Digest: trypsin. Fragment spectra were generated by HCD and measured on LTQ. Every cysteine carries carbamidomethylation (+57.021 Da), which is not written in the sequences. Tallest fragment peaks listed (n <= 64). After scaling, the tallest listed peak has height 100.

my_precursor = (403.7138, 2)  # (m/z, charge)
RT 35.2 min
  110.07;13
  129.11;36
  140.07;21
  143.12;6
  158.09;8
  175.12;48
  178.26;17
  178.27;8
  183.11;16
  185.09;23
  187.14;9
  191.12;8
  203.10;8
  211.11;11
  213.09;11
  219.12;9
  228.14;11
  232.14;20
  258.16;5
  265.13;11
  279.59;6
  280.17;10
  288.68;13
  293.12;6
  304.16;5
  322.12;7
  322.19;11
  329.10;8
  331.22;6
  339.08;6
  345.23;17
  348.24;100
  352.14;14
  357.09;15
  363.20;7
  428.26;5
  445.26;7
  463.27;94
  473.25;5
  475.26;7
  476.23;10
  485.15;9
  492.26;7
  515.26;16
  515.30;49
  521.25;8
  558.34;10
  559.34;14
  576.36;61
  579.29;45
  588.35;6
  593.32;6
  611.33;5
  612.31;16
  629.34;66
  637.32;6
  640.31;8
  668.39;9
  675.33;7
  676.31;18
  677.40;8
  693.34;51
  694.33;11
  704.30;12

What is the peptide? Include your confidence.
INSM[Oxidation]LGR, 99%

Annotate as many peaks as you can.
  175.12 y1
  232.14 y2
  345.23 y3
  492.26 y4
  579.29 y5
  693.34 y6
  228.14 b2
  158.09 y1-NH3
  428.26 y4-CH4SO
  515.30 y5-CH4SO
  629.34 y6-CH4SO
  675.33 y6-H2O
  676.31 y6-NH3
  211.11 b2-NH3

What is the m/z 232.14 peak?
m/z 232.14 is assigned as y2, that is, the last 2 residues (GR), charge 1+.

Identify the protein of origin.
Acetyl-coenzyme A carboxylase carboxyl transferase subunit beta (accD, Q2KE80), residues 12 to 18.

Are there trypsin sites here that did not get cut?
No missed cleavages.

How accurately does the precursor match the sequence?
We calculate m/z 403.7131, so the error is +1.8 ppm.